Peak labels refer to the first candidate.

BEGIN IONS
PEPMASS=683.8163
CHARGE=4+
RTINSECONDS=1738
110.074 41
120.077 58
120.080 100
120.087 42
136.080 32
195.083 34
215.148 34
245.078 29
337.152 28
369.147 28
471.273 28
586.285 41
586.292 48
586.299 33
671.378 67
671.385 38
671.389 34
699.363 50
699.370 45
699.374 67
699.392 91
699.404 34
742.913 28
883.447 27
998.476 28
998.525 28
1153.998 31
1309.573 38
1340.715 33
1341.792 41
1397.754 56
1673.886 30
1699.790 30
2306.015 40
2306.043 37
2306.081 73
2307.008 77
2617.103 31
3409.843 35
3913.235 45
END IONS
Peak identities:
120.080 imm. F
586.292 b5
671.378 a6
699.374 b6
883.447 b8
998.476 b9
1153.998 b21++
2307.008 b21
Sequence: SLDRNLPSDSQDLGQHGLEEDFM[+15.9949]L - 60%
Neutral mass: 2731.236 Da

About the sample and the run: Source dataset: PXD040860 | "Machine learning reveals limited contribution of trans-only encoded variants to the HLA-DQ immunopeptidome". The sample was obtained from Homo sapiens. Sample details: run type: fraction series; strain: IHW09084; material: HLA-homozygous B lymphoblastoid cells; medium: RPMI with 15% fetal bovine serum and sodium pyruvate; extract: HLA-DQ-bound peptides (SPVL3 antibody affinity eluate); fraction: RP-HPLC fraction 24. These peptides were analyzed without prior protease digestion. The measurements were made on TripleTOF 5600.